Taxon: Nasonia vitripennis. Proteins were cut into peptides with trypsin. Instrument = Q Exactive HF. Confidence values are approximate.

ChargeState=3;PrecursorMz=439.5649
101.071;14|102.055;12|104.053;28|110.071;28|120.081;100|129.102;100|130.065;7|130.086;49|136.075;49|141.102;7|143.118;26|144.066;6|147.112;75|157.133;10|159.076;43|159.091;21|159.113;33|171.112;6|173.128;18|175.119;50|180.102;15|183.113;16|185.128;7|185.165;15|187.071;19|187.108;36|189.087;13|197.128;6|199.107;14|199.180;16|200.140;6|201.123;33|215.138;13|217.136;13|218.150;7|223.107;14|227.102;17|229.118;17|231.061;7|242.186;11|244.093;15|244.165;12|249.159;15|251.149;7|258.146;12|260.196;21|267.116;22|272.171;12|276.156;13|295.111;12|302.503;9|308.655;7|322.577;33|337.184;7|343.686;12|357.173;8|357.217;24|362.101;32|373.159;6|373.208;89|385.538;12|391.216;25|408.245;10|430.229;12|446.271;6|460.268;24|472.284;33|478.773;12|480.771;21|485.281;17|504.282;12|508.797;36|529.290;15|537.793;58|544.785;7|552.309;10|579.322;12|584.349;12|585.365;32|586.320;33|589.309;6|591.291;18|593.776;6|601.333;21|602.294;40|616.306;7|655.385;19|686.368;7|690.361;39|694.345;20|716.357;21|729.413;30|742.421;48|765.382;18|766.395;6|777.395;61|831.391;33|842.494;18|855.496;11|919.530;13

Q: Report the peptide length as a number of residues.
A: Number of residues: 11.

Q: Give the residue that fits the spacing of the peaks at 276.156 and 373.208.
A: The match is proline (P): gap 97.052, residue mass 97.053.

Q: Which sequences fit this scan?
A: IDDMIKLDPEK 99%

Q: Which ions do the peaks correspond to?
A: y1+ at 147.112, y2+ at 276.156, y3+ at 373.208, y3++ at 187.108, y6+ at 729.413, y7+ at 842.494, y9++ at 544.785, y10++ at 602.294, b2+ at 229.118, b6+ at 716.357, y1-H2O+ at 129.102, y1-NH3+ at 130.086, y2-H2O+ at 258.146, a2+ at 201.123, int DDM at 362.101, Imm-E at 102.055, Imm-M at 104.053

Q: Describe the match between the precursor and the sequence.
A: Theory gives m/z 439.5637; the error is then +2.7 ppm.